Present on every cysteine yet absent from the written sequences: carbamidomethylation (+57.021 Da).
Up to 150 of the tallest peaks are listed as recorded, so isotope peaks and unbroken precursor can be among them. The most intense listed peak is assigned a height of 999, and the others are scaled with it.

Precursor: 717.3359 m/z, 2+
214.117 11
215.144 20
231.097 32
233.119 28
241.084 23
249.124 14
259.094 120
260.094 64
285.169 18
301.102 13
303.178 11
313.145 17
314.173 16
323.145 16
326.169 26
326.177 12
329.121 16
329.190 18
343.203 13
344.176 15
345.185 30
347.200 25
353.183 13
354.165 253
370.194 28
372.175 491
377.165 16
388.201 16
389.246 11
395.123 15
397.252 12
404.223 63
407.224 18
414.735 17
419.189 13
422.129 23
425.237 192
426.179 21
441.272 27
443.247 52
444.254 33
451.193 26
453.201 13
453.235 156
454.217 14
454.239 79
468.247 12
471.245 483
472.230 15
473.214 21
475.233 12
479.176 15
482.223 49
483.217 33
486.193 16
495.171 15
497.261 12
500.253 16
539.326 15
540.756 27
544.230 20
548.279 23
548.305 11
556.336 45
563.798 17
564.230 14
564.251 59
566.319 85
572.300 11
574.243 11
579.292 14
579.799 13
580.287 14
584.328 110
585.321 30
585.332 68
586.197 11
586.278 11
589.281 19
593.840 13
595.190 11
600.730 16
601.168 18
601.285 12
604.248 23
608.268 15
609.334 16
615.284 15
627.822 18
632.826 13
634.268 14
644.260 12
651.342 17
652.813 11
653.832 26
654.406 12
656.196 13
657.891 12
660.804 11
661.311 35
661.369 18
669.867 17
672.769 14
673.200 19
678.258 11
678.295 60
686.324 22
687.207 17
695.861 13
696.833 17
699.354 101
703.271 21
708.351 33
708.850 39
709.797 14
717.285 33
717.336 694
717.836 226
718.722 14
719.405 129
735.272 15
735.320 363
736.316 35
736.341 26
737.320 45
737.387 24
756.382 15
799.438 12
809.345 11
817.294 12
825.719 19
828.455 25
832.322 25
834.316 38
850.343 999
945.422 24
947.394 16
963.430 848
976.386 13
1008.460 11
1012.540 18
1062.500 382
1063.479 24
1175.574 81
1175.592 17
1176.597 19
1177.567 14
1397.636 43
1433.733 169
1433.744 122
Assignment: EELVIDGNCTQR 0.99
PTMs: only the fixed ones
Calculated monoisotopic mass: 1432.6616 Da
Cleavages seen: 10 of 11
Fragment matches: 231.097: a2; 241.084: b2-H2O; 259.094: b2; 285.169: y2-H2O; 303.178: y2; 344.176: a3; 354.165: b3-H2O; 372.175: b3; 404.223: y3; 441.272: int(LVID); 443.247: a4; 453.235: b4-H2O; 454.239: b4-H2O isotope; 471.245: b4; 473.214: y8-H2O++; 482.223: y8++; 556.336: a5; 564.251: y4; 566.319: b5-H2O; 579.292: y10-H2O++; 579.799: y10-H2O++ isotope; 584.328: b5; 585.332: b5 isotope; 652.813: y11++; 678.295: y5; 699.354: b6; 717.336: precursor++; 717.836: precursor++ isotope; 735.320: y6; 756.382: b7; 832.322: y7-H2O; 850.343: y7; 945.422: y8-H2O; 963.430: y8; 1062.500: y9; 1175.592: y10; 1176.597: y10 isotope

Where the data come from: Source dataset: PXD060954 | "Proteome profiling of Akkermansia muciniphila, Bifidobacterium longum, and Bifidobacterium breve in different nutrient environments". The sample is from Akkermansia muciniphila ATCC BAA-835. Conditions of this sample: strain: ATCC BAA-835; treatment: monoculture; medium: BHI base medium; material: cell pellet; time: 24 h. The peptides result from digestion with trypsin. The data come from timsTOF Pro.